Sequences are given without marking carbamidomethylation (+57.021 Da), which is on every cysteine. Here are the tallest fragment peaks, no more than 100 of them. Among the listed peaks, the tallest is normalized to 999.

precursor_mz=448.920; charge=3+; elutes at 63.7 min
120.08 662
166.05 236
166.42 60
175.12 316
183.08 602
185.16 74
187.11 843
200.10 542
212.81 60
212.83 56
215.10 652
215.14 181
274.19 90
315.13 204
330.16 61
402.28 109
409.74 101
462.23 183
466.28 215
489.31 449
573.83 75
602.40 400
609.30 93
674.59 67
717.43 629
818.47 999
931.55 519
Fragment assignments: 175.12 is y1; 274.19 is y2; 402.28 is y3; 489.31 is y4; 602.40 is y5; 717.43 is y6; 818.47 is y7; 409.74 is y7^2+; 931.55 is y8; 466.28 is y8^2+; 200.10 is b2; 315.13 is b3; 183.08 is b2-NH3; 187.11 is internal DV-CO; 215.10 is internal DV; 215.14 is internal LT; 330.16 is internal LTD
Sequence: AQDVLTDLSKVR
Estimated probability: 0.99
Close rivals: none found
Mods: none
Calculated monoisotopic mass: 1343.7409 Da
Stretches of unproven order: A1-Q2

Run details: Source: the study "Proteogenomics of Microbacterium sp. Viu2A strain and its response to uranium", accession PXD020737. The sample originates from Microbacterium sp. Digested with trypsin. Spectra from Q Exactive HF.